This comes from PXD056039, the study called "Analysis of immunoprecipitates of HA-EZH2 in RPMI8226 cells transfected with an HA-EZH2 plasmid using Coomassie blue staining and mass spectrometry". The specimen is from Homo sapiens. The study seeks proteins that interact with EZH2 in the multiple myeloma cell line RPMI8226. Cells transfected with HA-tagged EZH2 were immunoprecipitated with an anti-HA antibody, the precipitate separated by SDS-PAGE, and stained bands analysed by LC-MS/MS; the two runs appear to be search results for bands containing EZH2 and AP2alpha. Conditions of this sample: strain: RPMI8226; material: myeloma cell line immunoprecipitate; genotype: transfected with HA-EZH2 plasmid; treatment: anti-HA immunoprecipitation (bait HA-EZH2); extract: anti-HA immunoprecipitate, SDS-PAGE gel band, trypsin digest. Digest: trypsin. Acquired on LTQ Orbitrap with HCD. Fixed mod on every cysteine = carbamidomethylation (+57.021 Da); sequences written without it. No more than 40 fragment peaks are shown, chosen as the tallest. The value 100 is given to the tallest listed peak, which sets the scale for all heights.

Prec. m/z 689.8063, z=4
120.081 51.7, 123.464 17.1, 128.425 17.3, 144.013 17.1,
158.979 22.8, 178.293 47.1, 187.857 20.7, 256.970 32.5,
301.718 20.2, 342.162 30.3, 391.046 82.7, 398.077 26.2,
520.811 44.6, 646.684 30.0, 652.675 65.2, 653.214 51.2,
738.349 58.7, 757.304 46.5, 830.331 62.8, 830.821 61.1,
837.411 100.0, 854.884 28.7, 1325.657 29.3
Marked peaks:
738.349 → y6
837.411 → y7
342.162 → b3
830.331 → b14^2
854.884 → y14-H2O^2
120.081 → immonium F
Peptide matches:
1) HGFIADNQM[+15.9949]NHACM[+15.9949]LFVENYGQK (confidence 60%)
2) something else (confidence 40%)